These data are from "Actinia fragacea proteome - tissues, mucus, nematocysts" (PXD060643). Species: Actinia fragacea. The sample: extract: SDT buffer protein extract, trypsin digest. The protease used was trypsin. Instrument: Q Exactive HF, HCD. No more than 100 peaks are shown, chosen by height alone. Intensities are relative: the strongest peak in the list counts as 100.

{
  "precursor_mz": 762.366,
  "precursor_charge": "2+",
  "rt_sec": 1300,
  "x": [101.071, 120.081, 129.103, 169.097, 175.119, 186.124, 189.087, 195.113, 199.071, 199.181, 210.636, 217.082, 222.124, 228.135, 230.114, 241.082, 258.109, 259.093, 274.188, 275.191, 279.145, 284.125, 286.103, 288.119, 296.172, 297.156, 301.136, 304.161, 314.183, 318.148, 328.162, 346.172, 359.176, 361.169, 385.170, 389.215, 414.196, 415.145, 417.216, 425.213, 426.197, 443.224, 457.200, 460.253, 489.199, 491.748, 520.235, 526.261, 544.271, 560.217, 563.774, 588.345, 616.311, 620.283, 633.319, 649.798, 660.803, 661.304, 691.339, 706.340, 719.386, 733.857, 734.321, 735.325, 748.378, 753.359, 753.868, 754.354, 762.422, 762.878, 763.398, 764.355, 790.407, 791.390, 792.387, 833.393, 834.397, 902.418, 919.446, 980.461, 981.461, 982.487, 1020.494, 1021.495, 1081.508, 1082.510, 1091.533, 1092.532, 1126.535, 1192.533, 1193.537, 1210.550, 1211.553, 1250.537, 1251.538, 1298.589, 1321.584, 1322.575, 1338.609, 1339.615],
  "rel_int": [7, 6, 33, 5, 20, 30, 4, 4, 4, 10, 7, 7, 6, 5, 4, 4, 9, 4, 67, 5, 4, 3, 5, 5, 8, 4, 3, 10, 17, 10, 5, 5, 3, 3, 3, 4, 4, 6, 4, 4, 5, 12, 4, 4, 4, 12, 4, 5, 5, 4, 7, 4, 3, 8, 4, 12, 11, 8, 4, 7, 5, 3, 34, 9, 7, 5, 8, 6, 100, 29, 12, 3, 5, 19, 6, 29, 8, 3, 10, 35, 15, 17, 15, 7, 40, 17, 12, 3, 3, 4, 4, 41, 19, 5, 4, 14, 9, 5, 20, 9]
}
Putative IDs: {"GKQETFVNC(+57.02)ADVR": "very strong, 99%"}
Molecular formula: C63H102N20O22S; Calculated monoisotopic mass: 1522.7198 Da; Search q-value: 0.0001; From protein: Uncharacterized protein LOC116290838 (LOC116290838, A0A6P8HMD9); Position in protein: 198-210; Measured neutral mass: 1522.717 Da; Cleavage: one end was not made by the enzyme; Residues the ladder does not order: none
Fragment matches: immonium Q = 101.071, immonium F = 120.081, b2-NH3 = 169.097, y1 = 175.119, b2 = 186.124, int(QE-CO) = 230.114, int(QE) = 258.109, y2 = 274.188, y2 isotope = 275.191, b3-H2O = 296.172, b3-NH3 = 297.156, b3 = 314.183, b6²⁺ = 346.172, y3 = 389.215, b4-H2O = 425.213, b4-NH3 = 426.197, b4 = 443.224, y4 = 460.253, b5-H2O = 526.261, b5 = 544.271, y5 = 620.283, y11-H2O²⁺ = 660.803, y11-H2O²⁺ isotope = 661.304, b6 = 691.339, y12²⁺ = 733.857, y6 = 734.321, y6 isotope = 735.325, parent-H2O²⁺ = 753.359, b7 = 790.407, y7 = 833.393, y7 isotope = 834.397, y8 = 980.461, y8 isotope = 981.461, y9 = 1081.508, y9 isotope = 1082.510, y10-H2O = 1192.533, y10-NH3 = 1193.537, y10 = 1210.550, y10 isotope = 1211.553, b11 = 1250.537, b11 isotope = 1251.538, y11-NH3 = 1321.584, y11 = 1338.609, y11 isotope = 1339.615